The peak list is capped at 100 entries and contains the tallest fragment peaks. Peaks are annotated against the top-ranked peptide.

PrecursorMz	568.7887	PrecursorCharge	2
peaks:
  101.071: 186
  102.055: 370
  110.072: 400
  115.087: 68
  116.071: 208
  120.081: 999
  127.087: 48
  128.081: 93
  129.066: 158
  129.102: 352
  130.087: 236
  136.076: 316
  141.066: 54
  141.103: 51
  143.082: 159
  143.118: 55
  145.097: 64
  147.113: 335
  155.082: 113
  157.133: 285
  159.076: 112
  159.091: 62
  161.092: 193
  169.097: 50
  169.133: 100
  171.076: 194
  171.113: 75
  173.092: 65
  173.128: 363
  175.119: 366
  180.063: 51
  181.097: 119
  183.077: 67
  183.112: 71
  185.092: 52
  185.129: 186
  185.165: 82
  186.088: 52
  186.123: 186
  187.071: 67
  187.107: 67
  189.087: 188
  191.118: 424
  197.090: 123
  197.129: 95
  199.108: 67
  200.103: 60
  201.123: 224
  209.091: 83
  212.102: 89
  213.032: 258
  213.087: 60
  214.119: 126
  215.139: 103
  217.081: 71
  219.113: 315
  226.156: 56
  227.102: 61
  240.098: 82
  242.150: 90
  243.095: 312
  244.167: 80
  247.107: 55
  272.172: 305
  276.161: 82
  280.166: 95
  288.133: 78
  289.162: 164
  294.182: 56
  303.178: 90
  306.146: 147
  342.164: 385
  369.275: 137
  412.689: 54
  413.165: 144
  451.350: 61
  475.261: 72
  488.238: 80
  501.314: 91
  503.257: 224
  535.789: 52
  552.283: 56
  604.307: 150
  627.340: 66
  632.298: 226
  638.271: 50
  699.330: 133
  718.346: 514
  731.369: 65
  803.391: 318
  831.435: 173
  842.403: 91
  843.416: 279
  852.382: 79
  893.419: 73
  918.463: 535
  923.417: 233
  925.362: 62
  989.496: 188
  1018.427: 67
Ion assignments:
101.07: immonium Q
102.06: immonium E
120.08: immonium F
175.12: y1+
191.12: a2+
219.11: b2+
276.16: y2+
288.13: b3-H2O+
306.15: b3+
475.26: y4+
604.31: y5+
718.35: y6+
831.44: y7+
843.42: b8-H2O+
918.46: y8+
989.50: y9+
Peptide call: FASLNEQATR (confidence 99%)
Chemical formula: C48H77N15O17; Mass error: +0.6 ppm; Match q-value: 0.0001; Protein match: Internexin neuronal intermediate filament protein, alpha a (inaa, A2ATX5); Residues: 288-297; Precursor neutral mass: 1135.563 Da

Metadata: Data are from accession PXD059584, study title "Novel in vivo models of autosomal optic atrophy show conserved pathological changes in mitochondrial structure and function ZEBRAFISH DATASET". Organism(s): Danio rerio. Experimental condition: material: larval heads. The protein sample was treated with trypsin for digestion. Data acquired on Q Exactive. The peak lists were processed by MaxQuant, which moves fragments of known charge to their 1+ m/z.